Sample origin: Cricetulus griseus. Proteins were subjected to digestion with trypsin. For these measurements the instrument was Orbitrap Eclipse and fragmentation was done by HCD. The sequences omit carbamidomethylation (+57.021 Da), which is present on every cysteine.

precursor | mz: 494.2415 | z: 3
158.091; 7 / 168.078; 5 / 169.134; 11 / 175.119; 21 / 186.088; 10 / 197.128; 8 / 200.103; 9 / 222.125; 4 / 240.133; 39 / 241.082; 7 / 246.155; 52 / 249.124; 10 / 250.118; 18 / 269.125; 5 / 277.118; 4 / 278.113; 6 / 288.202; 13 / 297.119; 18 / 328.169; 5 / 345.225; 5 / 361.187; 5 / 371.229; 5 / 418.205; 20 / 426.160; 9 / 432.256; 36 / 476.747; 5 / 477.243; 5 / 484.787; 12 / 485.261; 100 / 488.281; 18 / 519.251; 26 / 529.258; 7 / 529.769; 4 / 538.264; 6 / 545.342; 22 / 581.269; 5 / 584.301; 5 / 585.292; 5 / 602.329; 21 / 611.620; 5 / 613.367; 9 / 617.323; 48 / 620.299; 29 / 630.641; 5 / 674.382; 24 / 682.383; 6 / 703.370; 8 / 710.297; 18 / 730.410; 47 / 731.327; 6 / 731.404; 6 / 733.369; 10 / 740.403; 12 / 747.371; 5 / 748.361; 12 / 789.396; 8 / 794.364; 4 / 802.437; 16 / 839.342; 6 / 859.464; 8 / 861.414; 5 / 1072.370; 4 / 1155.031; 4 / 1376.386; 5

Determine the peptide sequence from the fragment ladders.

The uncharged mass of the precursor at m/z 494.2415 (3+) is 1479.703 Da.

y ladder as read from the C-terminus, with water plus a proton (19.018) as the base:
y1 175.119: +156.101 = R
y2 246.155: +71.036 = A
y3 361.187: +115.032 = D
y4 418.205: +57.018 = G
y5 519.251: +101.046 = T
y6 620.299: +101.048 = T
y7 748.361: +128.062 = Q
The whole peptide (MH+) lies 732.35 above the last y ion, matching a gap of unknown composition

Starting from a proton (1.007), the b series reads from the N-terminus:
b2 278.113: +277.106 = a gap that fits N + Y (order open)
b? 602.329: +324.216 = a gap of unknown composition
b? 733.369: +131.040 = M

What the steps support is (277.106 Da)(324.216 Da)MQTTGDAR; they leave the rest open.

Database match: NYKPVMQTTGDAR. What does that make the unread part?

Gap 277.106 -> NY (277.106)
Gap 324.216 -> KPV (324.216)
Its calculated mass is 1479.714 Da, and the precursor gives 1479.703.

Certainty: very strong, 99%
Fragment matches: 175.119 [y1] | 246.155 [y2] | 361.187 [y3] | 418.205 [y4] | 519.251 [y5] | 620.299 [y6] | 748.361 [y7] | 538.264 [y10++] | 278.113 [b2] | 602.329 [b5] | 733.369 [b6] | 158.091 [y1-NH3] | 731.327 [y7-NH3] | 529.258 [y10-H2O++] | 250.118 [a2] | 328.169 [internal PVM]
Probably co-isolated: QGQELSAVR [z=2] - 186.088 [b2] | 345.225 [y3] | 432.256 [y4] | 545.342 [y5] | 674.382 [y6] | 802.437 [y7] | 859.464 [y8]